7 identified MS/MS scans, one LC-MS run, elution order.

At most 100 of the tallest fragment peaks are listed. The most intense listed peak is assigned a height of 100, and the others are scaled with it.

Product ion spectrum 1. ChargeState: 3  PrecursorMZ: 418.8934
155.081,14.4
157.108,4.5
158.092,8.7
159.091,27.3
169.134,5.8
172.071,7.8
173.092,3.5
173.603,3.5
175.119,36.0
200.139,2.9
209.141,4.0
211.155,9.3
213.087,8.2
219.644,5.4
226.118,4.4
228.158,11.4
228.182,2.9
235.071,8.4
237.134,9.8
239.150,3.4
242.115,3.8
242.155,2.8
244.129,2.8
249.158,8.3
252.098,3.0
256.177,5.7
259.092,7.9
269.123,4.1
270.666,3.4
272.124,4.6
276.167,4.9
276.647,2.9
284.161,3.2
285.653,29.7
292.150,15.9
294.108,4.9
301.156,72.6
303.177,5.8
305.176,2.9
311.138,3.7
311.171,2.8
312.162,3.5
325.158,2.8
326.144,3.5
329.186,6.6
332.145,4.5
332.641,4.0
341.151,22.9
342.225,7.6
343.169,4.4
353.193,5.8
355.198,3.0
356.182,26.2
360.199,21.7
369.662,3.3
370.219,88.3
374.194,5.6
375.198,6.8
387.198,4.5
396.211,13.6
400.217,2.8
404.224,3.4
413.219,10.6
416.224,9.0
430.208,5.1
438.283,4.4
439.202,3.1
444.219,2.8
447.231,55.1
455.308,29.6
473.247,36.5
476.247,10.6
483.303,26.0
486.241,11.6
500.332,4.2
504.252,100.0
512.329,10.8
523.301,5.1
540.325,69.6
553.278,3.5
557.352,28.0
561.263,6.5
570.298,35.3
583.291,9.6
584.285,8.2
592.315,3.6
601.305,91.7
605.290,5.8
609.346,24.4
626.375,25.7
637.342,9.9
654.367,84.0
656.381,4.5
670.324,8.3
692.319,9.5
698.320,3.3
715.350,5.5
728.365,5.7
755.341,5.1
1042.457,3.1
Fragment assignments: [(175.119, "y1 +R"), (303.177, "y2 +Q"), (360.199, "y3 +G"), (447.231, "y4 +S"), (504.252, "y5 +G"), (601.305, "y6 +P"), (301.156, "y6^2"), (715.350, "y7 +N"), (256.177, "b2 +RV"), (370.219, "b3 +N"), (483.303, "b4 +I"), (242.155, "b4^2"), (540.325, "b5 +G"), (270.666, "b5^2"), (654.367, "b6 +N"), (157.108, "y1-H2O"), (158.092, "y1-NH3"), (343.169, "y3-NH3"), (430.208, "y4-NH3"), (486.241, "y5-H2O"), (583.291, "y6-H2O"), (292.150, "y6-H2O^2"), (698.320, "y7-NH3"), (755.341, "y8-NH3"), (239.150, "b2-NH3"), (353.193, "b3-NH3"), (523.301, "b5-NH3"), (637.342, "b6-NH3"), (396.211, "b8-NH3^2"), (228.182, "a2"), (342.225, "a3"), (455.308, "a4"), (512.329, "a5"), (626.375, "a6"), (413.219, "parent-NH3^3"), (155.081, "PG internal"), (172.071, "GN internal"), (242.115, "PGS internal"), (269.123, "GNP internal"), (326.144, "GNPG internal")]
Rank 1: RVNIGNPGSGQR (prob. 99%)
Residues the ladder does not order: R1-V2

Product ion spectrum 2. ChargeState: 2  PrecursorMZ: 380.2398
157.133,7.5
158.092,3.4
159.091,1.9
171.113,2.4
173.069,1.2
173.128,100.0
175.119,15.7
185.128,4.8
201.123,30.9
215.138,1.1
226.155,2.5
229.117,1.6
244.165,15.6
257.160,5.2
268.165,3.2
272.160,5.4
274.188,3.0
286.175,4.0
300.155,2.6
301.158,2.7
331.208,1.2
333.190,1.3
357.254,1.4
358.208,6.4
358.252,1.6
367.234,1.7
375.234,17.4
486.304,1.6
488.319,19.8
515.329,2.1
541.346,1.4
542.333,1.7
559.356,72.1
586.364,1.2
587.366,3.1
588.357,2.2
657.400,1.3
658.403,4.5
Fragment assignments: [(175.119, "y1 +R"), (274.188, "y2 +V"), (375.234, "y3 +T"), (488.319, "y4 +I"), (559.356, "y5 +A"), (201.123, "b2 +SL"), (272.160, "b3 +A"), (158.092, "y1-NH3"), (257.160, "y2-NH3"), (358.208, "y3-NH3"), (541.346, "y5-H2O"), (542.333, "y5-NH3"), (367.234, "b4-H2O"), (173.128, "a2"), (244.165, "a3"), (157.133, "LA-CO internal"), (185.128, "LA internal"), (215.138, "IT internal"), (268.165, "AIT-H2O internal"), (286.175, "AIT internal")]
Rank 1: SLAITVR (prob. 99%)
Residues the ladder does not order: S1-L2

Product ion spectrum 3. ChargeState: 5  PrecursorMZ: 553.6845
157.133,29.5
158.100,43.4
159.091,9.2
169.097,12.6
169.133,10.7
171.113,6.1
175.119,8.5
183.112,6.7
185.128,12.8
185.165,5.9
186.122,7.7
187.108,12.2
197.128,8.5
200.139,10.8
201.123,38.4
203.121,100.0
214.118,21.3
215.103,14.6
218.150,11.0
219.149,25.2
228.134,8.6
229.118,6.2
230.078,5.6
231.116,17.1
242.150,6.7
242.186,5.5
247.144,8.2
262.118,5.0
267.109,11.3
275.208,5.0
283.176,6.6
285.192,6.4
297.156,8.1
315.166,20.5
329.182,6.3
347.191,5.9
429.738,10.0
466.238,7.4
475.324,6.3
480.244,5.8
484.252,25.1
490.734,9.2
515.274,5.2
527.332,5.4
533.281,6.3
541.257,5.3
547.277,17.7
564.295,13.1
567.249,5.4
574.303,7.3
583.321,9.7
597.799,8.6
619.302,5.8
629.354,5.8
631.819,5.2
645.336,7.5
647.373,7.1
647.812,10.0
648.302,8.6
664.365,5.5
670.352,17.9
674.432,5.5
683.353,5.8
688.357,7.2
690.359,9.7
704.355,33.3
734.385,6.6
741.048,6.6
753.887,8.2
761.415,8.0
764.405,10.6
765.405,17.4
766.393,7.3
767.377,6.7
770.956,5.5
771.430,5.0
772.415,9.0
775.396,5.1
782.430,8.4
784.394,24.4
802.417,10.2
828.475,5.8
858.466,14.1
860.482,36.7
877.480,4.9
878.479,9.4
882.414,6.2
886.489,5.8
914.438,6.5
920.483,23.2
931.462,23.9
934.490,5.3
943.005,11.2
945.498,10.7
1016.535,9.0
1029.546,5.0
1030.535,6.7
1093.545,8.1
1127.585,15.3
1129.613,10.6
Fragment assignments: [(218.150, "y2 +AK"), (347.191, "y3 +E"), (484.252, "y4 +H"), (583.321, "y5 +V"), (670.352, "y6 +S"), (784.394, "y7 +N"), (931.462, "y8 +F"), (466.238, "y8^2"), (1030.535, "y9 +V"), (1127.585, "y10 +P"), (564.295, "y10^2"), (231.116, "b2 +MV"), (200.139, "y2-H2O"), (201.123, "y2-NH3"), (329.182, "y3-H2O"), (914.438, "y8-NH3"), (203.121, "a2"), (214.118, "VGG internal"), (283.176, "PGK internal"), (315.166, "GGVT internal")]
Rank 1: MVGGVTPGKGGM(ox)EHLGLPVFNSVHEAK (prob. 85%)
Residues the ladder does not order: M1-V2, G3-L17, A26-K27
Another precursor seems to contribute: VDINDDGIIKIASPNGDSIKK/4 at m/z 553.80, with b2 215.103, y2 275.208, y4 475.324, y6 647.373, y7 761.415, y8 858.466, y9 945.498, y10 1016.535

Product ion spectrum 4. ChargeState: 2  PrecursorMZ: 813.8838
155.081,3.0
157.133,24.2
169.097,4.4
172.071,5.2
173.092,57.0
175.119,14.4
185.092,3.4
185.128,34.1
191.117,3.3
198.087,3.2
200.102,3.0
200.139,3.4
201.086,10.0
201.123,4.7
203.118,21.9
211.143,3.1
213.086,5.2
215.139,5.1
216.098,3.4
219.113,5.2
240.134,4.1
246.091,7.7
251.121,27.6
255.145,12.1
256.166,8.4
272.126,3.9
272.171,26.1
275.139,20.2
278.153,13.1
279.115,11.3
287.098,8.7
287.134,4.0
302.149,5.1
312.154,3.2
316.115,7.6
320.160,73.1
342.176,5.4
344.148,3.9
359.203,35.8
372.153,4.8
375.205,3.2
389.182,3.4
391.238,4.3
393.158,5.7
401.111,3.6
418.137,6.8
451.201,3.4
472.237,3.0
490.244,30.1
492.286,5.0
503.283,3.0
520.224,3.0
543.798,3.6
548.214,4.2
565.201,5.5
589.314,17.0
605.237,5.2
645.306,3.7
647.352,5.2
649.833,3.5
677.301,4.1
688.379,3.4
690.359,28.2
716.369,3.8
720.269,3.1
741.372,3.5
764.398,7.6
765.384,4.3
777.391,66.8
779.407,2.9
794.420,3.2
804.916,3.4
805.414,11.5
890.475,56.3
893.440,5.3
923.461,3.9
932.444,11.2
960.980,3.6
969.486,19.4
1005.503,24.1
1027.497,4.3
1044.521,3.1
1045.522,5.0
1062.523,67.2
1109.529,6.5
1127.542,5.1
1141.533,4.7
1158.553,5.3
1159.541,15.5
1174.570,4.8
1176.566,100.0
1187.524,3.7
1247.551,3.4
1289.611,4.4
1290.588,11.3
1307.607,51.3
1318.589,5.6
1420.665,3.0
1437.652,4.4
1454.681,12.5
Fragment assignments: [(175.119, "y1 +R"), (272.171, "y2 +P"), (359.203, "y3 +S"), (490.244, "y4 +M"), (589.314, "y5 +V"), (690.359, "y6 +T"), (777.391, "y7 +S"), (890.475, "y8 +L"), (1005.503, "y9 +D"), (1062.523, "y10 +G"), (1176.566, "y11 +N"), (1307.607, "y12 +M"), (1454.681, "y13 +F"), (173.092, "b2 +TA"), (320.160, "b3 +F"), (451.201, "b4 +M"), (255.145, "y2-NH3"), (342.176, "y3-NH3"), (472.237, "y4-H2O"), (1044.521, "y10-H2O"), (1158.553, "y11-H2O"), (1159.541, "y11-NH3"), (1290.588, "y12-NH3"), (645.306, "y12-H2O^2"), (1437.652, "y13-NH3"), (155.081, "b2-H2O"), (302.149, "b3-H2O"), (548.214, "b5-NH3"), (605.237, "b6-NH3"), (720.269, "b7-NH3"), (172.071, "NG internal"), (185.092, "SP internal"), (191.117, "AF-CO internal"), (201.123, "LS internal"), (219.113, "AF internal"), (246.091, "MN internal"), (251.121, "FM-CO internal"), (279.115, "FM internal"), (287.098, "NGD internal"), (393.158, "FMN internal"), (418.137, "MNGD internal")]
Rank 1: TAFMNGDLSTVMSPR (prob. 99%)
Residues the ladder does not order: T1-A2
Another precursor seems to contribute: LAAEDPSFRVETDIESGQTIMK/3 at m/z 813.07, with b2 185.128, b3 256.166, y2 278.153, y3 391.238, y4 492.286, y7 764.398, y8 893.440

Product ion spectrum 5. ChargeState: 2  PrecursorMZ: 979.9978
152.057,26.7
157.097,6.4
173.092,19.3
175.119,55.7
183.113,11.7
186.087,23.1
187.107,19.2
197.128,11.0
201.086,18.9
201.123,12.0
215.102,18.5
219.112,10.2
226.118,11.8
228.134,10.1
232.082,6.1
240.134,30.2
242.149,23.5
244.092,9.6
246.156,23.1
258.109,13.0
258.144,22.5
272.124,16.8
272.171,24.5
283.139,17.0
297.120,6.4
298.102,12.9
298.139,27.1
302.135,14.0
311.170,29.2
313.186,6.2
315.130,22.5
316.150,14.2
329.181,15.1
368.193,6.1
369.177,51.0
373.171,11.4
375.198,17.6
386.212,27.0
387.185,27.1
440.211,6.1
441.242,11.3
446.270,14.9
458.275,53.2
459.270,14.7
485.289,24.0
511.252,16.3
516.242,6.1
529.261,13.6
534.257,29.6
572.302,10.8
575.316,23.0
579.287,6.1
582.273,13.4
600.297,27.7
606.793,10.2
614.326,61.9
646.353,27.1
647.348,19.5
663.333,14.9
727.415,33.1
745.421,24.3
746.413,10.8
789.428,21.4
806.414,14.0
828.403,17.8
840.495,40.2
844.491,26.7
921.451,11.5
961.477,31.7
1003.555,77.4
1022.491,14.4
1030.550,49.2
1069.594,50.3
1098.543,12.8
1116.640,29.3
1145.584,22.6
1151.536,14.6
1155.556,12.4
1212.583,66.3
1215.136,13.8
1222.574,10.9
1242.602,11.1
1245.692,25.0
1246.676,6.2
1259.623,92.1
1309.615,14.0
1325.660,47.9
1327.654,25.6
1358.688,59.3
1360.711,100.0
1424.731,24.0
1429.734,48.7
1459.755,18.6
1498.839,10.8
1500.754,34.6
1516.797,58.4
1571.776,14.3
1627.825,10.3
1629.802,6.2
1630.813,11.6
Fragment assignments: [(175.119, "y1 +R"), (272.171, "y2 +P"), (386.212, "y3 +N"), (485.289, "y4 +V"), (614.326, "y5 +E"), (727.415, "y6 +I"), (840.495, "y7 +L"), (1003.555, "y8 +Y"), (1116.640, "y9 +I"), (1245.692, "y10 +E"), (1360.711, "y11 +D"), (1516.797, "y13 +GV"), (186.087, "b2 +AN"), (315.130, "b3 +E"), (1627.825, "y14-NH3"), (297.120, "b3-H2O"), (298.102, "b3-NH3"), (1327.654, "b12-H2O"), (272.124, "GVD internal"), (311.170, "VNP internal"), (440.211, "EVNP internal")]
Rank 1: ANEQGVDEIYLIEVNPR (prob. 99%)
Residues the ladder does not order: A1-N2, G5-V6
Another precursor seems to contribute: GVTAEAAVNDGEVVASLAER/2 at m/z 979.49, with b2 157.097, b3 258.144, b4 329.181, y3 375.198, b6 529.261, y5 575.316, b7 600.297, y6 646.353, y7 745.421, y8 844.491, y10 1030.550, y11 1145.584, y12 1259.623, y13 1358.688, y14 1429.734, y16 1629.802

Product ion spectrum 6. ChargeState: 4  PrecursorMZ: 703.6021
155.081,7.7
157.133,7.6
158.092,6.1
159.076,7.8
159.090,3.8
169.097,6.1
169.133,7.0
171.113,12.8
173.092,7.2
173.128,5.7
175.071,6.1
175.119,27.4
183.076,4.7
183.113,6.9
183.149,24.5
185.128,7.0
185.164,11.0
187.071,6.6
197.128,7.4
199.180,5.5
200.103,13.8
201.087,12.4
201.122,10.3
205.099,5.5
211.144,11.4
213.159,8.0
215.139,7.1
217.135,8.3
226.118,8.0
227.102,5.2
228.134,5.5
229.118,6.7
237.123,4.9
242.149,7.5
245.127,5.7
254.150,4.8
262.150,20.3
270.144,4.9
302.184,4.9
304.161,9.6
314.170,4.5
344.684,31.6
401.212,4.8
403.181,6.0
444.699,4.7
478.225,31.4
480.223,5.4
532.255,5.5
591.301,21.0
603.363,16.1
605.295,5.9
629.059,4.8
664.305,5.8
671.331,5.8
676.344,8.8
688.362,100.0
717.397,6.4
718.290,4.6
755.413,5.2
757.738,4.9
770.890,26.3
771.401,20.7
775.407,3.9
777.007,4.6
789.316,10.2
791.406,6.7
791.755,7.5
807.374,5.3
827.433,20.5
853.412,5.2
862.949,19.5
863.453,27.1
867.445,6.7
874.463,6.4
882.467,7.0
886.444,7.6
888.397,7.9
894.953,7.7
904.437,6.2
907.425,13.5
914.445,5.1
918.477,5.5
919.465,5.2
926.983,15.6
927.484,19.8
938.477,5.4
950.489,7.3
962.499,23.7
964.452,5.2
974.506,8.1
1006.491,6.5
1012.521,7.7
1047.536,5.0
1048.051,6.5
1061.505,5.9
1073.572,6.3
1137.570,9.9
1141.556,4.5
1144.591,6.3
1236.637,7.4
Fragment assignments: [(175.119, "y1 +R"), (262.150, "y2 +S"), (478.225, "y4 +SE"), (591.301, "y5 +I"), (688.362, "y6 +P"), (344.684, "y6^2"), (950.489, "y8 +YV"), (770.890, "y13^2"), (827.433, "y14^2 +L"), (862.949, "y15^2 +A"), (926.983, "y16^2 +Q"), (962.499, "y17^2 +A"), (175.071, "b2 +SS"), (403.181, "b4 +LD"), (718.290, "b7 +DAE"), (789.316, "b8 +A"), (888.397, "b9 +V"), (158.092, "y1-NH3"), (245.127, "y2-NH3"), (671.331, "y6-NH3"), (918.477, "y16-NH3^2"), (270.144, "b3-H2O"), (157.133, "AL-CO internal"), (159.076, "DA-CO internal"), (169.133, "VP-CO internal"), (171.113, "AV internal"), (173.092, "AE-CO internal"), (173.128, "SL-CO internal"), (183.076, "AE-H2O internal"), (183.113, "SL-H2O internal"), (183.149, "PI-CO internal"), (185.128, "AL internal"), (187.071, "DA internal"), (197.128, "VP internal"), (200.103, "AQ internal"), (201.087, "AE internal"), (201.122, "SL internal"), (211.144, "PI internal"), (229.118, "LD internal"), (242.149, "AVA internal"), (863.453, "y15^2 isotope"), (927.484, "y16^2 isotope")]
Rank 1: SSLDDAEAVAQALGVRYDYVPISESR (prob. 99%)
Residues the ladder does not order: L3-D4, D5-E7, G14-D18, Y19-V20, S23-E24

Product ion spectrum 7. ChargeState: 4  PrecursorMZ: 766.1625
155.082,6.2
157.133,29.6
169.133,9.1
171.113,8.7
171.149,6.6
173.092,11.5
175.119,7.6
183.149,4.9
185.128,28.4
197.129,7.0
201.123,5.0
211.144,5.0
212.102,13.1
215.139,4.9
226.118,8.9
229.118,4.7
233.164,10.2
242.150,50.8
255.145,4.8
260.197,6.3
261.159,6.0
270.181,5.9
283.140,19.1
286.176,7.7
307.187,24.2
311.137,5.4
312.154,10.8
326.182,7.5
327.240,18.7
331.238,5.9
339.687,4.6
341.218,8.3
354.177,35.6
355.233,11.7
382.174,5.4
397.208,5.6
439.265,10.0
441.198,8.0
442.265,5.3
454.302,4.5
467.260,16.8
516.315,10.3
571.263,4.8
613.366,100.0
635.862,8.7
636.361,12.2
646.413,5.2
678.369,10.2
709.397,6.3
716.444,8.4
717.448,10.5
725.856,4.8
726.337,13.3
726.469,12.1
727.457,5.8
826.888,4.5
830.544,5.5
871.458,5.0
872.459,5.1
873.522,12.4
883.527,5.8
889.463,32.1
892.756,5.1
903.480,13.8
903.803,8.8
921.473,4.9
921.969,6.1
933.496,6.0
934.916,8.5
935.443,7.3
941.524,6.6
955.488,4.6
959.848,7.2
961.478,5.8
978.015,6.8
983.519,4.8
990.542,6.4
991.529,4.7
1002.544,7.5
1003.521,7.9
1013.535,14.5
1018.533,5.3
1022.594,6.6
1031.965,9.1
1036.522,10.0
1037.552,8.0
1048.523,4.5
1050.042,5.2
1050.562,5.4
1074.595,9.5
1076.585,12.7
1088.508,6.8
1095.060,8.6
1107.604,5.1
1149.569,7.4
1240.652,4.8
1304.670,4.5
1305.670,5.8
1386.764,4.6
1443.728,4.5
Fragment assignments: [(260.197, "y2 +IK"), (331.238, "y3 +A"), (516.315, "y6 +GGA"), (613.366, "y7 +P"), (307.187, "y7^2"), (873.522, "y9 +FL"), (933.496, "y18^2"), (1304.670, "y25^2"), (959.848, "y28^3 +GLV"), (983.519, "y29^3 +A"), (185.128, "b2 +LA"), (242.150, "b3 +G"), (355.233, "b4 +L"), (454.302, "b5 +V"), (978.015, "b19^2"), (1013.535, "b20^2 +A"), (1095.060, "b21^2 +Y"), (442.265, "y5-NH3"), (157.133, "a2"), (327.240, "a4"), (212.102, "PGG internal"), (270.181, "GLV internal"), (283.140, "PGGA internal"), (341.218, "AGLV internal"), (354.177, "PGGAA internal"), (382.174, "AYF internal"), (467.260, "PGGAAI internal")]
Rank 1: LAGLVEGDAEKLGRFPETAAYFLPGGAAIK (prob. 90%)
Residues the ladder does not order: E6-L12, G13-A19, F22-L23, G25-A27, I29-K30

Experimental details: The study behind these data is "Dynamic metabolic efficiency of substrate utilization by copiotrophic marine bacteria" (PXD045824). Organisms in this study: Alteromonas macleodii and Ruegeria pomeroyi DSS-3. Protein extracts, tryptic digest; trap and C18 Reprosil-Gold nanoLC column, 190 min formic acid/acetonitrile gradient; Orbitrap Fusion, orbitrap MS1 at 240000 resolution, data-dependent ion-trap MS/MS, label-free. The protease used was trypsin. These spectra were measured on Orbitrap Fusion.